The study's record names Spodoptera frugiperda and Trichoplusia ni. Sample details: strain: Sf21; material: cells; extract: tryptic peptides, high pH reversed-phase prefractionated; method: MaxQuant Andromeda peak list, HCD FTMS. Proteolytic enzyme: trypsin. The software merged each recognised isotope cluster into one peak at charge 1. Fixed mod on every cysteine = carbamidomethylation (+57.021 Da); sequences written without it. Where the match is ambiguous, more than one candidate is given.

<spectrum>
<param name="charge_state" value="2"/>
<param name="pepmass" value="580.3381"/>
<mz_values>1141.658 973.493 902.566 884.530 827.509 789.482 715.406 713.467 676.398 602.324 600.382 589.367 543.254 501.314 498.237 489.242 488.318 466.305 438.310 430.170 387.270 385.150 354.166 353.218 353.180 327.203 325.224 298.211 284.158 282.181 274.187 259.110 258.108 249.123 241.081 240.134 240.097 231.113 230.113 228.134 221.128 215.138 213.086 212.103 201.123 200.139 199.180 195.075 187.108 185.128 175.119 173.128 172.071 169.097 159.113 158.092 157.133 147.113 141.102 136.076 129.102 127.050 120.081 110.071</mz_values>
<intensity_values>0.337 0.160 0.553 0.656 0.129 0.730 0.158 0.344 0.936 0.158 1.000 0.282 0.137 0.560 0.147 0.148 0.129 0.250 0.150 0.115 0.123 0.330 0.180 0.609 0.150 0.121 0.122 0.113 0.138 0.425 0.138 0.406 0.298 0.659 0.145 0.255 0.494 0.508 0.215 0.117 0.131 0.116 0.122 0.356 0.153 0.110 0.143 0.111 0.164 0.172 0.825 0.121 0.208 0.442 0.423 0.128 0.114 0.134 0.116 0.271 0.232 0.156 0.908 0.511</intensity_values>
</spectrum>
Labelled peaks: y1 +R at 175.119, y4 +LLS at 488.318, y5 +T at 589.367, y6 +S at 676.398, y7 +L at 789.482, y8 +I at 902.566, b2 +QE at 258.108, y1-17 at 158.092, b2-18 at 240.097, b2-17 at 241.081, b3-18 at 353.180, b3-17 at 354.166, a2 at 230.113
Peptide matches: {"QEILSTLLSR": "firm"}
Modified residues: none; Elemental formula: C50H90N14O17; Mass error: +0.7 ppm; Intensity explained: 27%; Neutral mass: 1158.662 Da